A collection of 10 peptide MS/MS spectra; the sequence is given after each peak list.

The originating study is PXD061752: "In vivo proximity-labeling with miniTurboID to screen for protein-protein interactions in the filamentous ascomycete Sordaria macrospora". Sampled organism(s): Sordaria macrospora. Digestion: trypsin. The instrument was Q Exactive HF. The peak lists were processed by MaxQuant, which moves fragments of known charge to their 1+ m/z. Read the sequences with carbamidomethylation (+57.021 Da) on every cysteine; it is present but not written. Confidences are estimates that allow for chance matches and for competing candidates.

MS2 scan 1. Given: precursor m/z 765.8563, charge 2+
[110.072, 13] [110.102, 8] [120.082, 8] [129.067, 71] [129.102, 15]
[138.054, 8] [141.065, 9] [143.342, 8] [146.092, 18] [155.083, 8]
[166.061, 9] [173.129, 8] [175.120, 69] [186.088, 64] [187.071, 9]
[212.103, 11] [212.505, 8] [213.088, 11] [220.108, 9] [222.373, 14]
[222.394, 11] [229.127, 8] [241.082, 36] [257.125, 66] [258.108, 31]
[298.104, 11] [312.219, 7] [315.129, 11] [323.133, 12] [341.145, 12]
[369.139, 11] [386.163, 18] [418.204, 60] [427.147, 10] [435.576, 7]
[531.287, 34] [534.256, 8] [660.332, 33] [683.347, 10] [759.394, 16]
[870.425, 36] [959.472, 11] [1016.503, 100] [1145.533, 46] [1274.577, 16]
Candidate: AGQEEGAT[+27.9949]VEIGGER 90%
Modified residues: formylation on T8
Calculated mass: 1529.6958 Da
Share of listed intensity explained: 71%
Bond coverage: 10 of 14
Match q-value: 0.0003
Order not shown by the fragments: A1-G2, A7-T8, G12-E14
Marked peaks:
[110.072, 13][unassigned] [110.102, 8][unassigned] [120.082, 8][unassigned] [129.067, 71][b2] [129.102, 15][unassigned]
[138.054, 8][unassigned] [141.065, 9][unassigned] [143.342, 8][unassigned] [146.092, 18][unassigned] [155.083, 8][unassigned]
[166.061, 9][unassigned] [173.129, 8][unassigned] [175.120, 69][y1] [186.088, 64][internal GQ] [187.071, 9][internal EG]
[212.103, 11][unassigned] [212.505, 8][unassigned] [213.088, 11][unassigned] [220.108, 9][unassigned] [222.373, 14][unassigned]
[222.394, 11][unassigned] [229.127, 8][a3] [241.082, 36][unassigned] [257.125, 66][b3] [258.108, 31][internal QE]
[298.104, 11][unassigned] [312.219, 7][unassigned] [315.129, 11][internal GQE] [323.133, 12][unassigned] [341.145, 12][unassigned]
[369.139, 11][b4-NH3] [386.163, 18][b4] [418.204, 60][y4] [427.147, 10][unassigned] [435.576, 7][unassigned]
[531.287, 34][y5] [534.256, 8][unassigned] [660.332, 33][y6] [683.347, 10][unassigned] [759.394, 16][y7]
[870.425, 36][y8-H2O] [959.472, 11][y9] [1016.503, 100][y10] [1145.533, 46][y11] [1274.577, 16][y12]

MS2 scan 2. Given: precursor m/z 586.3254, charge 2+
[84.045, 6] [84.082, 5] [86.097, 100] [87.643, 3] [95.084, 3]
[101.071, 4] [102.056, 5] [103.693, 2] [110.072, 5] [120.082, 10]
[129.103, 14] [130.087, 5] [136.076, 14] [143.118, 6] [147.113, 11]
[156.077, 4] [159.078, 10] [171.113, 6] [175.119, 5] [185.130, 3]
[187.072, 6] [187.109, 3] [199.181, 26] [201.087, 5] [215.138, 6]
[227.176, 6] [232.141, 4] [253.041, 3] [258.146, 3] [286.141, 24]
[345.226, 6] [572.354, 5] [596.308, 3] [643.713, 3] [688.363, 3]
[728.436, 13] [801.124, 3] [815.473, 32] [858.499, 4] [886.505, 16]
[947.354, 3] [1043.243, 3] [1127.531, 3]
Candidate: ADVASGVNILGR 99%
Modified residues: none
Calculated mass: 1170.6357 Da
Share of listed intensity explained: 67%
Bond coverage: 8 of 11
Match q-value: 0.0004
Termini: one end was not made by the enzyme
Order not shown by the fragments: A1-D2, G6-V7, N8-I9
Marked peaks:
[84.045, 6][unassigned] [84.082, 5][unassigned] [86.097, 100][imm(L/I)] [87.643, 3][unassigned] [95.084, 3][unassigned]
[101.071, 4][unassigned] [102.056, 5][unassigned] [103.693, 2][unassigned] [110.072, 5][unassigned] [120.082, 10][unassigned]
[129.103, 14][unassigned] [130.087, 5][unassigned] [136.076, 14][unassigned] [143.118, 6][internal VA-CO] [147.113, 11][unassigned]
[156.077, 4][unassigned] [159.078, 10][a2] [171.113, 6][internal VA] [175.119, 5][y1] [185.130, 3][unassigned]
[187.072, 6][b2] [187.109, 3][unassigned] [199.181, 26][internal IL-CO] [201.087, 5][unassigned] [215.138, 6][unassigned]
[227.176, 6][internal IL] [232.141, 4][y2] [253.041, 3][unassigned] [258.146, 3][a3] [286.141, 24][b3]
[345.226, 6][y3] [572.354, 5][y5] [596.308, 3][unassigned] [643.713, 3][unassigned] [688.363, 3][unassigned]
[728.436, 13][y7] [801.124, 3][unassigned] [815.473, 32][y8] [858.499, 4][unassigned] [886.505, 16][y9]
[947.354, 3][unassigned] [1043.243, 3][unassigned] [1127.531, 3][unassigned]

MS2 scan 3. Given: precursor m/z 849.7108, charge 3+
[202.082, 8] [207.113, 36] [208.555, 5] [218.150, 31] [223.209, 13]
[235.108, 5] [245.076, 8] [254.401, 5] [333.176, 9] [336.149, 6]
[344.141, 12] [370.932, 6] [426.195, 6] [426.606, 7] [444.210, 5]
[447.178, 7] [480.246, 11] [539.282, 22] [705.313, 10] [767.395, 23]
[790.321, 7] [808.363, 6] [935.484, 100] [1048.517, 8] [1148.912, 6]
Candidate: AYTEDEVVSSDMNGNPASSIFDAK 90%
Modified residues: none
Calculated mass: 2546.1119 Da
Share of listed intensity explained: 64%
Bond coverage: 6 of 23
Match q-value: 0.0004
Termini: one end was not made by the enzyme
Order not shown by the fragments: A1-Y2, T3-N15, P16-A17, S18-I20, A23-K24
Marked peaks:
[202.082, 8][unassigned] [207.113, 36][a2] [208.555, 5][unassigned] [218.150, 31][y2] [223.209, 13][unassigned]
[235.108, 5][b2] [245.076, 8][internal ED] [254.401, 5][unassigned] [333.176, 9][y3] [336.149, 6][unassigned]
[344.141, 12][unassigned] [370.932, 6][unassigned] [426.195, 6][unassigned] [426.606, 7][unassigned] [444.210, 5][unassigned]
[447.178, 7][unassigned] [480.246, 11][y4] [539.282, 22][unassigned] [705.313, 10][unassigned] [767.395, 23][y7]
[790.321, 7][b7-H2O] [808.363, 6][unassigned] [935.484, 100][y9] [1048.517, 8][unassigned] [1148.912, 6][unassigned]

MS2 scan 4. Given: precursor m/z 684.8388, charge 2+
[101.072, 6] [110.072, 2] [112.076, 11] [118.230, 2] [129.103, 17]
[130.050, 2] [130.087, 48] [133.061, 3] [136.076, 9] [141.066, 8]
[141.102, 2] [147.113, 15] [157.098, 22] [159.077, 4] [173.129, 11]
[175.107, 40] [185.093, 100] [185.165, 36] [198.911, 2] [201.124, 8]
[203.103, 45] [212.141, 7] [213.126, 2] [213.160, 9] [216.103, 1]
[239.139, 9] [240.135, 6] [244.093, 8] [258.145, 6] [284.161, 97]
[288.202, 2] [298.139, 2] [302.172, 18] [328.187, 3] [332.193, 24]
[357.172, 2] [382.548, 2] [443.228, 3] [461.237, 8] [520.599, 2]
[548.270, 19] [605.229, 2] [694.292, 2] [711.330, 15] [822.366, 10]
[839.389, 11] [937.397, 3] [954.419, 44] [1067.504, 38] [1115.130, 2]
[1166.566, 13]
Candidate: TTVIDQYSEGQK 99%
Modified residues: none
Calculated mass: 1367.6569 Da
Share of listed intensity explained: 87%
Bond coverage: 9 of 11
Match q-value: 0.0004
Termini: one end was not made by the enzyme
Order not shown by the fragments: G10-Q11
Marked peaks:
[101.072, 6][imm(Q)] [110.072, 2][unassigned] [112.076, 11][unassigned] [118.230, 2][unassigned] [129.103, 17][y1-H2O]
[130.050, 2][unassigned] [130.087, 48][y1-NH3] [133.061, 3][unassigned] [136.076, 9][imm(Y)] [141.066, 8][unassigned]
[141.102, 2][unassigned] [147.113, 15][y1] [157.098, 22][unassigned] [159.077, 4][unassigned] [173.129, 11][internal TV-CO]
[175.107, 40][a2] [185.093, 100][b2-H2O] [185.165, 36][internal VI-CO] [198.911, 2][unassigned] [201.124, 8][internal TV]
[203.103, 45][b2] [212.141, 7][unassigned] [213.126, 2][unassigned] [213.160, 9][internal VI] [216.103, 1][unassigned]
[239.139, 9][unassigned] [240.135, 6][unassigned] [244.093, 8][internal DQ] [258.145, 6][y2-NH3] [284.161, 97][b3-H2O]
[288.202, 2][unassigned] [298.139, 2][unassigned] [302.172, 18][b3] [328.187, 3][internal VID] [332.193, 24][y3]
[357.172, 2][unassigned] [382.548, 2][unassigned] [443.228, 3][y4-H2O] [461.237, 8][y4] [520.599, 2][unassigned]
[548.270, 19][y5] [605.229, 2][unassigned] [694.292, 2][unassigned] [711.330, 15][y6] [822.366, 10][y7-NH3]
[839.389, 11][y7] [937.397, 3][y8-NH3] [954.419, 44][y8] [1067.504, 38][y9] [1115.130, 2][unassigned]
[1166.566, 13][y10]

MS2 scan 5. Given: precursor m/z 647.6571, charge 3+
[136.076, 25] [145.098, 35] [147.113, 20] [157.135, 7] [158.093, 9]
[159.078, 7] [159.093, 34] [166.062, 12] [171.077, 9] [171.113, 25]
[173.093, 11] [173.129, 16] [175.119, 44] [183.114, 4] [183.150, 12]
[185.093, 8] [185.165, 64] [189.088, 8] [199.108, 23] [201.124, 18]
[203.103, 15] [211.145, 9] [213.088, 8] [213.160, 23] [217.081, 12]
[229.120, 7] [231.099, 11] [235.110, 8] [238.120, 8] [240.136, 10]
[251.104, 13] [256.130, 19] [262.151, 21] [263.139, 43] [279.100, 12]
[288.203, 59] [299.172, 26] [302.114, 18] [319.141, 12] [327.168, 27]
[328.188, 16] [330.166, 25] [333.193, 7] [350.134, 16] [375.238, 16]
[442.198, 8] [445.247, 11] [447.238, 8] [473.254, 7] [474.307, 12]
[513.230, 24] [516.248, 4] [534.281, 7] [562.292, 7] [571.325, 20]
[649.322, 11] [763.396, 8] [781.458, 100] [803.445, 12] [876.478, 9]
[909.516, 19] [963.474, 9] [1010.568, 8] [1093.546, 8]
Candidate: LVDYAVSGATCSNQVISR isolated at M+1 99%
Modified residues: only the fixed ones
Calculated mass: 1938.9469 Da
Share of listed intensity explained: 24%
Bond coverage: 9 of 17
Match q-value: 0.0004
Order not shown by the fragments: L1-V2, Y4-A5, V6-T10, S12-Q14
Marked peaks:
[136.076, 25][imm(Y)] [145.098, 35][unassigned] [147.113, 20][unassigned] [157.135, 7][unassigned] [158.093, 9][y1-NH3]
[159.078, 7][unassigned] [159.093, 34][unassigned] [166.062, 12][unassigned] [171.077, 9][unassigned] [171.113, 25][unassigned]
[173.093, 11][unassigned] [173.129, 16][unassigned] [175.119, 44][y1] [183.114, 4][unassigned] [183.150, 12][unassigned]
[185.093, 8][unassigned] [185.165, 64][a2] [189.088, 8][unassigned] [199.108, 23][unassigned] [201.124, 18][unassigned]
[203.103, 15][unassigned] [211.145, 9][unassigned] [213.088, 8][unassigned] [213.160, 23][b2] [217.081, 12][unassigned]
[229.120, 7][unassigned] [231.099, 11][unassigned] [235.110, 8][unassigned] [238.120, 8][unassigned] [240.136, 10][unassigned]
[251.104, 13][unassigned] [256.130, 19][unassigned] [262.151, 21][y2] [263.139, 43][unassigned] [279.100, 12][unassigned]
[288.203, 59][unassigned] [299.172, 26][unassigned] [302.114, 18][unassigned] [319.141, 12][unassigned] [327.168, 27][unassigned]
[328.188, 16][b3] [330.166, 25][unassigned] [333.193, 7][unassigned] [350.134, 16][internal DYA] [375.238, 16][y3]
[442.198, 8][unassigned] [445.247, 11][unassigned] [447.238, 8][unassigned] [473.254, 7][unassigned] [474.307, 12][y4]
[513.230, 24][unassigned] [516.248, 4][unassigned] [534.281, 7][unassigned] [562.292, 7][b5] [571.325, 20][unassigned]
[649.322, 11][unassigned] [763.396, 8][unassigned] [781.458, 100][unassigned] [803.445, 12][y7] [876.478, 9][unassigned]
[909.516, 19][unassigned] [963.474, 9][y8] [1010.568, 8][unassigned] [1093.546, 8][unassigned]

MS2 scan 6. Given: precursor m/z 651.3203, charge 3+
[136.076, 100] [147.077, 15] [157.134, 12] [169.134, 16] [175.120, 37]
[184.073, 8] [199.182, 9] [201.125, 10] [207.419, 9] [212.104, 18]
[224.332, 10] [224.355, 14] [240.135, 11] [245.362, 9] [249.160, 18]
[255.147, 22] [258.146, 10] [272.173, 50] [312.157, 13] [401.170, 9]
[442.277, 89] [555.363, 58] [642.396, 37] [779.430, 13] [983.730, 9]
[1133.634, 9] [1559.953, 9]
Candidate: N[+0.9840]GLDQPNNLDNNSLGLPR 85%
Modified residues: deamidation on N1
Calculated mass: 1950.9395 Da
Share of listed intensity explained: 54%
Bond coverage: 6 of 17
Order not shown by the fragments: N1-D4, Q5-N12, G15-L16
Marked peaks:
[136.076, 100][unassigned] [147.077, 15][unassigned] [157.134, 12][unassigned] [169.134, 16][unassigned] [175.120, 37][y1]
[184.073, 8][unassigned] [199.182, 9][unassigned] [201.125, 10][internal SL] [207.419, 9][unassigned] [212.104, 18][internal PN]
[224.332, 10][unassigned] [224.355, 14][unassigned] [240.135, 11][unassigned] [245.362, 9][unassigned] [249.160, 18][unassigned]
[255.147, 22][y2-NH3] [258.146, 10][a3] [272.173, 50][y2] [312.157, 13][unassigned] [401.170, 9][b4]
[442.277, 89][y4] [555.363, 58][y5] [642.396, 37][y6] [779.430, 13][unassigned] [983.730, 9][unassigned]
[1133.634, 9][unassigned] [1559.953, 9][unassigned]

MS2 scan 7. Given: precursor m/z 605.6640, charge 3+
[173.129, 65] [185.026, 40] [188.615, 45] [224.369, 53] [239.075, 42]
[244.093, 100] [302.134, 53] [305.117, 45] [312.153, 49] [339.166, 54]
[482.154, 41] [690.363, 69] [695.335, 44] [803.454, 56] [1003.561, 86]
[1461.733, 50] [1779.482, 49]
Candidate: ENIDQLVSILTEALEK 90%
Modified residues: none
Calculated mass: 1813.9673 Da
Share of listed intensity explained: 49%
Bond coverage: 4 of 15
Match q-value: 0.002
Termini: one end was not made by the enzyme
Order not shown by the fragments: E1-N2, I3-V7, S8-I9, T11-K16
Marked peaks:
[173.129, 65][unassigned] [185.026, 40][unassigned] [188.615, 45][unassigned] [224.369, 53][unassigned] [239.075, 42][unassigned]
[244.093, 100][b2] [302.134, 53][internal TEA] [305.117, 45][unassigned] [312.153, 49][unassigned] [339.166, 54][b3-H2O]
[482.154, 41][unassigned] [690.363, 69][y6] [695.335, 44][b6-H2O] [803.454, 56][y7] [1003.561, 86][y9]
[1461.733, 50][unassigned] [1779.482, 49][unassigned]

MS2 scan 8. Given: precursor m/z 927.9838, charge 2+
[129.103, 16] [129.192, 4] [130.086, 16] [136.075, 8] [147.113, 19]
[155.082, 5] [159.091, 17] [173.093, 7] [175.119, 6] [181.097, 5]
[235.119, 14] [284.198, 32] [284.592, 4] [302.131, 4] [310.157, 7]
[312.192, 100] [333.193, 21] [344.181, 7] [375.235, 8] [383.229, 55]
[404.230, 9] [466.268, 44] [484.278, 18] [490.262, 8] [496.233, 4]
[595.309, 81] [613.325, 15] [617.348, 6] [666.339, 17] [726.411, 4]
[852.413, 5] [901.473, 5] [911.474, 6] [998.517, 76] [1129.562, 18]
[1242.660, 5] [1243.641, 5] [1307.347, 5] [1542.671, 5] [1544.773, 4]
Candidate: [+27.9949]-LGLATELMPHFNVAWK 90%
Modified residues: formylation on the N-terminus
Calculated mass: 1853.9498 Da
Share of listed intensity explained: 89%
Bond coverage: 11 of 15
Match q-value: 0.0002
Order not shown by the fragments: L1-L3, H10-F11, N12-V13
Marked peaks:
[129.103, 16][y1-H2O] [129.192, 4][unassigned] [130.086, 16][y1-NH3] [136.075, 8][unassigned] [147.113, 19][y1]
[155.082, 5][internal AT-H2O] [159.091, 17][imm(W)] [173.093, 7][internal AT] [175.119, 6][unassigned] [181.097, 5][b2-H2O]
[235.119, 14][internal PH] [284.198, 32][a3] [284.592, 4][unassigned] [302.131, 4][unassigned] [310.157, 7][unassigned]
[312.192, 100][b3] [333.193, 21][y2] [344.181, 7][internal TEL] [375.235, 8][unassigned] [383.229, 55][b4]
[404.230, 9][y3] [466.268, 44][b5-H2O] [484.278, 18][b5] [490.262, 8][unassigned] [496.233, 4][internal PHFN]
[595.309, 81][b6-H2O] [613.325, 15][b6] [617.348, 6][y5] [666.339, 17][internal PHFNVA] [726.411, 4][b7]
[852.413, 5][unassigned] [901.473, 5][y7] [911.474, 6][unassigned] [998.517, 76][y8] [1129.562, 18][y9]
[1242.660, 5][y10] [1243.641, 5][unassigned] [1307.347, 5][unassigned] [1542.671, 5][unassigned] [1544.773, 4][unassigned]

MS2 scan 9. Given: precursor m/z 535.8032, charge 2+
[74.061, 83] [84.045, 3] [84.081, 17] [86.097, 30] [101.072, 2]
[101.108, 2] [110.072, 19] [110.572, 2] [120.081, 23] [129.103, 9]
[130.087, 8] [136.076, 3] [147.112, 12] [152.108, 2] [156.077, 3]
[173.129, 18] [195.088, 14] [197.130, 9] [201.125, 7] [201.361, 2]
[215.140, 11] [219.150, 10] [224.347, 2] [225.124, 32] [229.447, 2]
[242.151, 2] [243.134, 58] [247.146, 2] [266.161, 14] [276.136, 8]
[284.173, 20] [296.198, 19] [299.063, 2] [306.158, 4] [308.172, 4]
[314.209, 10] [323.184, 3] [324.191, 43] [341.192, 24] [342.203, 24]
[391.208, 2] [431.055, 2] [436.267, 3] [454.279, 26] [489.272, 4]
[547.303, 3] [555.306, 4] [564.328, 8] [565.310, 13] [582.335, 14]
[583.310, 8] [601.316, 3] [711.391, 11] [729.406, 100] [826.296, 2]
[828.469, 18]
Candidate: [+27.9949]-LTVFQLGHK 90%
Modified residues: formylation on the N-terminus
Calculated mass: 1069.5920 Da
Share of listed intensity explained: 88%
Bond coverage: 7 of 8
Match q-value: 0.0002
Order not shown by the fragments: L1-T2
Marked peaks:
[74.061, 83][imm(T)] [84.045, 3][imm(Q-NH3)] [84.081, 17][imm(K-NH3)] [86.097, 30][imm(L/I)] [101.072, 2][imm(Q)]
[101.108, 2][imm(K)] [110.072, 19][imm(H)] [110.572, 2][unassigned] [120.081, 23][imm(F)] [129.103, 9][y1-H2O]
[130.087, 8][y1-NH3] [136.076, 3][unassigned] [147.112, 12][y1] [152.108, 2][unassigned] [156.077, 3][unassigned]
[173.129, 18][internal TV-CO] [195.088, 14][internal GH] [197.130, 9][unassigned] [201.125, 7][internal TV] [201.361, 2][unassigned]
[215.140, 11][a2] [219.150, 10][internal VF-CO] [224.347, 2][unassigned] [225.124, 32][b2-H2O] [229.447, 2][unassigned]
[242.151, 2][internal QL] [243.134, 58][b2] [247.146, 2][internal VF] [266.161, 14][y2-H2O] [276.136, 8][internal FQ]
[284.173, 20][y2] [296.198, 19][unassigned] [299.063, 2][unassigned] [306.158, 4][unassigned] [308.172, 4][internal LGH]
[314.209, 10][a3] [323.184, 3][y3-H2O] [324.191, 43][b3-H2O] [341.192, 24][y3] [342.203, 24][b3]
[391.208, 2][unassigned] [431.055, 2][unassigned] [436.267, 3][y4-H2O] [454.279, 26][y4] [489.272, 4][b4]
[547.303, 3][unassigned] [555.306, 4][unassigned] [564.328, 8][unassigned] [565.310, 13][y5-NH3] [582.335, 14][y5]
[583.310, 8][unassigned] [601.316, 3][unassigned] [711.391, 11][unassigned] [729.406, 100][y6] [826.296, 2][unassigned]
[828.469, 18][y7]

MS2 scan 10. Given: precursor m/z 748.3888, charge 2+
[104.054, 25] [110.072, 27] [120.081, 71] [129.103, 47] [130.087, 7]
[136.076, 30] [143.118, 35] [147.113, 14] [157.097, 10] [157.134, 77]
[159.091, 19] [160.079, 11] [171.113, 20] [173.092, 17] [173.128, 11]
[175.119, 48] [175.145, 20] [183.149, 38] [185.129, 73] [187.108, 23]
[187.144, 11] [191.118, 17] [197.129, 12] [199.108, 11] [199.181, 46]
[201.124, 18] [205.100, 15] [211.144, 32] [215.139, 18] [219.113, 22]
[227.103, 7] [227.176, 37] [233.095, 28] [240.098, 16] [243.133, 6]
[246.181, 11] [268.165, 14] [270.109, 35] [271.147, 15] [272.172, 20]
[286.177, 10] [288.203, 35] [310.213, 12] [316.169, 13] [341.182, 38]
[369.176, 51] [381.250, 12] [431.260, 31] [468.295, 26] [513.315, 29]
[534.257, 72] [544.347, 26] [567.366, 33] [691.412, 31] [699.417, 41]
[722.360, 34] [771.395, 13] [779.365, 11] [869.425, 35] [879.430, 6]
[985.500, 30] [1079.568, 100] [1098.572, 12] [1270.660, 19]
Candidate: AIMTPLFGQAYQR 99%
Modified residues: none
Calculated mass: 1494.7653 Da
Share of listed intensity explained: 29%
Bond coverage: 6 of 12
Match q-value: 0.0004
Termini: one end was not made by the enzyme
Order not shown by the fragments: A1-I2, P5-L6, G8-Q12
Marked peaks:
[104.054, 25][imm(M)] [110.072, 27][unassigned] [120.081, 71][imm(F)] [129.103, 47][unassigned] [130.087, 7][unassigned]
[136.076, 30][imm(Y)] [143.118, 35][unassigned] [147.113, 14][unassigned] [157.097, 10][unassigned] [157.134, 77][a2]
[159.091, 19][unassigned] [160.079, 11][unassigned] [171.113, 20][unassigned] [173.092, 17][unassigned] [173.128, 11][unassigned]
[175.119, 48][y1] [175.145, 20][unassigned] [183.149, 38][unassigned] [185.129, 73][b2] [187.108, 23][unassigned]
[187.144, 11][unassigned] [191.118, 17][unassigned] [197.129, 12][unassigned] [199.108, 11][unassigned] [199.181, 46][unassigned]
[201.124, 18][unassigned] [205.100, 15][unassigned] [211.144, 32][unassigned] [215.139, 18][unassigned] [219.113, 22][unassigned]
[227.103, 7][unassigned] [227.176, 37][unassigned] [233.095, 28][unassigned] [240.098, 16][unassigned] [243.133, 6][unassigned]
[246.181, 11][unassigned] [268.165, 14][unassigned] [270.109, 35][unassigned] [271.147, 15][unassigned] [272.172, 20][unassigned]
[286.177, 10][unassigned] [288.203, 35][unassigned] [310.213, 12][unassigned] [316.169, 13][b3] [341.182, 38][unassigned]
[369.176, 51][unassigned] [381.250, 12][unassigned] [431.260, 31][unassigned] [468.295, 26][unassigned] [513.315, 29][unassigned]
[534.257, 72][unassigned] [544.347, 26][unassigned] [567.366, 33][unassigned] [691.412, 31][unassigned] [699.417, 41][unassigned]
[722.360, 34][y6] [771.395, 13][unassigned] [779.365, 11][unassigned] [869.425, 35][y7] [879.430, 6][unassigned]
[985.500, 30][unassigned] [1079.568, 100][y9] [1098.572, 12][unassigned] [1270.660, 19][unassigned]